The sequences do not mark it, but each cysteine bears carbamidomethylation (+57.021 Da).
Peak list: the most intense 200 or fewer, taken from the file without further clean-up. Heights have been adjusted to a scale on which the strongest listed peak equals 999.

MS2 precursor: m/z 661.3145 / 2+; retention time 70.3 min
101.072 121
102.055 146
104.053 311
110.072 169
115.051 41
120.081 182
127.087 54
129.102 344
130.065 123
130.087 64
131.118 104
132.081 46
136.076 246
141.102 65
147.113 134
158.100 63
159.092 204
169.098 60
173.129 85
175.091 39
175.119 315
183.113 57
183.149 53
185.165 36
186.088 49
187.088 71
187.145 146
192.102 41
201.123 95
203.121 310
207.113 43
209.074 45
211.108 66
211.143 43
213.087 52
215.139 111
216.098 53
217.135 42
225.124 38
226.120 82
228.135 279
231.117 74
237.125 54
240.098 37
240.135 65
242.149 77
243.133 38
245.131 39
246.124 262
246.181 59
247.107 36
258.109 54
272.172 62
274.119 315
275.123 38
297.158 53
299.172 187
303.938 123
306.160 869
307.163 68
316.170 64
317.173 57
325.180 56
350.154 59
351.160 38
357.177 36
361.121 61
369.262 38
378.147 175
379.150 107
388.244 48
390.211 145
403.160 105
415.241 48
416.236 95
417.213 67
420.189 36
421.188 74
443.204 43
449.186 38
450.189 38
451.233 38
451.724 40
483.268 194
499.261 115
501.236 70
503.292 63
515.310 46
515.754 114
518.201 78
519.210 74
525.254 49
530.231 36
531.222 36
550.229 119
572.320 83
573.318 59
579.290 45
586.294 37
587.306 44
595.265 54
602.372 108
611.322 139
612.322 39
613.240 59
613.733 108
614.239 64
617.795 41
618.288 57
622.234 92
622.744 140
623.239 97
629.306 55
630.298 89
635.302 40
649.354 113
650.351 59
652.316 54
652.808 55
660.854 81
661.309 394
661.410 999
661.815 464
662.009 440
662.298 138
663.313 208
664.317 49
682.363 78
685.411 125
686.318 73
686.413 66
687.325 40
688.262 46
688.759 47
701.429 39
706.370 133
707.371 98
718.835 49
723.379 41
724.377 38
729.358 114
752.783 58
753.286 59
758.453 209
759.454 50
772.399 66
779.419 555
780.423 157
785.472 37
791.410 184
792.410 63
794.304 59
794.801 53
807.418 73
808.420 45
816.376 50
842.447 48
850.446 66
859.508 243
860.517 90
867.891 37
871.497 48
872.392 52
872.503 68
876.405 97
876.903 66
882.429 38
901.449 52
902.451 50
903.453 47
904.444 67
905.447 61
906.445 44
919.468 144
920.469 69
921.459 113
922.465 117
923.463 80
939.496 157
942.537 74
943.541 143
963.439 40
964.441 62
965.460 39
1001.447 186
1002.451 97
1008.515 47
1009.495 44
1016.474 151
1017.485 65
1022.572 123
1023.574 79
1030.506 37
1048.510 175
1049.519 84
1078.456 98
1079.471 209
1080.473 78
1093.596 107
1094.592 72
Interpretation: SWEQKLEDMR 0.99
Modified residues: none
Explained intensity: 23%
Backbone bonds with an ion: 9 of 9
Protein match: Hsp90 co-chaperone Cdc37 (Cdc37, Q61081)
Protein positions: 98-107
Protein's organism: Mus musculus
Measured neutral mass: 1320.614 Da
Annotation: 101.072 imm(Q), 102.055 imm(E), 104.053 imm(M), 159.092 imm(W), 175.119 y(1)+, 246.124 a(2)+, 274.119 b(2)+, 275.123 b(2)+ isotope, 306.160 y(2)+, 307.163 y(2)+ isotope, 403.160 b(3)+, 421.188 y(3)+, 451.724 y(7)-NH3++, 515.754 y(8)-H2O++, 531.222 b(4)+, 550.229 y(4)+, 617.795 y(9)++, 652.316 precursor-H2O++, 663.313 y(5)+, 664.317 y(5)+ isotope, 772.399 b(6)+, 791.410 y(6)+, 792.410 y(6)+ isotope, 901.449 b(7)+, 902.451 b(7)+ isotope, 903.453 b(7)+ 2nd isotope, 919.468 y(7)+, 920.469 y(7)+ isotope, 1016.474 b(8)+, 1017.485 b(8)+ isotope, 1030.506 y(8)-H2O+, 1048.510 y(8)+, 1049.519 y(8)+ isotope

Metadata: Organism of origin: Mus musculus. Sample details: genotype: wild type; health: healthy. The protein sample was treated with trypsin for digestion. Which instrument and fragmentation? Q Exactive HF-X and HCD.